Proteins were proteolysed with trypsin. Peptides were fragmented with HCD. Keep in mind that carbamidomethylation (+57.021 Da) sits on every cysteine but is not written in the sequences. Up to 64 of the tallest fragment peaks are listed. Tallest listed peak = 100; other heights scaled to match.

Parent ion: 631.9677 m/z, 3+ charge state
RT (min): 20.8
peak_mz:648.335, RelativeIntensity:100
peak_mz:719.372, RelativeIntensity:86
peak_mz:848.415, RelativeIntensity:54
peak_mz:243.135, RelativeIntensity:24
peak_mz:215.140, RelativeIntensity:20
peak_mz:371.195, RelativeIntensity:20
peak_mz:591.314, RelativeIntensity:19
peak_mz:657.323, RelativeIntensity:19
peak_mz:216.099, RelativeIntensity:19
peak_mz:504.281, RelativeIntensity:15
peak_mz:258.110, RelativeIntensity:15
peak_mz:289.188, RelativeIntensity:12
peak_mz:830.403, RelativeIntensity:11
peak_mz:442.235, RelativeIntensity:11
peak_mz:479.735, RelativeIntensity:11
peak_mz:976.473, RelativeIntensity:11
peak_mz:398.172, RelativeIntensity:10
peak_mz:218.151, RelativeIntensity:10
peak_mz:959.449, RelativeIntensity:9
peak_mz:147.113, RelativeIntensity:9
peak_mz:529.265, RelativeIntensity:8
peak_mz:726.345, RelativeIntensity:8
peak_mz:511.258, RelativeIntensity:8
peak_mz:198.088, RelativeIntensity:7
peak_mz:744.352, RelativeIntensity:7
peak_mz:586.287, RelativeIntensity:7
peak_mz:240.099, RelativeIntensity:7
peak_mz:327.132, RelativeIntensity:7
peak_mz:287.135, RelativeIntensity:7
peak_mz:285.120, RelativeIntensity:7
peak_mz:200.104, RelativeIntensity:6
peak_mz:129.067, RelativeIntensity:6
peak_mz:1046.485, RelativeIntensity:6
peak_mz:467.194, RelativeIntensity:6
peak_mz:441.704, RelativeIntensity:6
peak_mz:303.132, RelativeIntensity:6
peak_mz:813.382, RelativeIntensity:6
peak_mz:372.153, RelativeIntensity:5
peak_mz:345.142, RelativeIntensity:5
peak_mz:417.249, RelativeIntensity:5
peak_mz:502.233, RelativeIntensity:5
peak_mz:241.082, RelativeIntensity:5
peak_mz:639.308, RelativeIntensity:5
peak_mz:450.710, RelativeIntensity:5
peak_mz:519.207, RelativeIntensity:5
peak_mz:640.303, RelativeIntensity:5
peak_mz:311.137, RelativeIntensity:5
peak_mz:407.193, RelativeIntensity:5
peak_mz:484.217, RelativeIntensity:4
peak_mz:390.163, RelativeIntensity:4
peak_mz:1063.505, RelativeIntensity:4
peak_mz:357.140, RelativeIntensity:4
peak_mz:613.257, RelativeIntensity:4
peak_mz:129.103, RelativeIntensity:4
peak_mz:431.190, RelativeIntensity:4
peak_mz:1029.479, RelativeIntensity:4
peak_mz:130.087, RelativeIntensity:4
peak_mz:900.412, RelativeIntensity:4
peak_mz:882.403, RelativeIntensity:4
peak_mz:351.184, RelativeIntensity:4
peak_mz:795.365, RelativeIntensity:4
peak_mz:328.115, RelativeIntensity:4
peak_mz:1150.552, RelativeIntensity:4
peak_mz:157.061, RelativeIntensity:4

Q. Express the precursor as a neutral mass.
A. 1892.881 Da, found by subtracting 1.00728 from the m/z and multiplying the difference by 3.

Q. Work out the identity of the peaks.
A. 147.113 [y1]; 218.151 [y2]; 289.188 [y3]; 417.249 [y4]; 504.281 [y5]; 591.314 [y6]; 648.335 [y7]; 719.372 [y8]; 848.415 [y9]; 976.473 [y10]; 1063.505 [y11]; 1150.552 [y12]; 243.135 [b2]; 371.195 [b3]; 442.235 [b4]; 529.265 [b5]; 586.287 [b6]; 657.323 [b7]; 744.352 [b8]; 1046.485 [b11]; 129.103 [y1-H2O]; 130.087 [y1-NH3]; 351.184 [y8-H2O++]; 830.403 [y9-H2O]; 959.449 [y10-NH3]; 479.735 [y10-H2O++]; 511.258 [b5-H2O]; 639.308 [b7-H2O]; 640.303 [b7-NH3]; 726.345 [b8-H2O]; 813.382 [b9-H2O]; 900.412 [b10-H2O]; 215.140 [a2]; 129.067 [internal GA]; 198.088 [internal SQ-H2O]; 200.104 [internal QA]; 216.099 [internal SQ]; 240.099 [internal EQ-H2O]; 258.110 [internal EQ]; 285.120 [internal SSQ-H2O]; 287.135 [internal QAS]; 303.132 [internal SSQ]; 327.132 [internal SQE-H2O]; 345.142 [internal SQE]; 390.163 [internal SSSQ]

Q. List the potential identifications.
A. LEQASGASSSQEAGSSQAAK
Reliability: 99%

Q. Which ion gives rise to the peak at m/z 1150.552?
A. m/z 1150.552 is y12: the last 12 residues (SSQEAGSSQAAK), charge 1+.

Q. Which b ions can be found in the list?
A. b2, b3, b4, b5, b6, b7, b8 and b11.

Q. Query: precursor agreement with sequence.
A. Theoretical m/z = 631.9643, thus error = +5.3 ppm.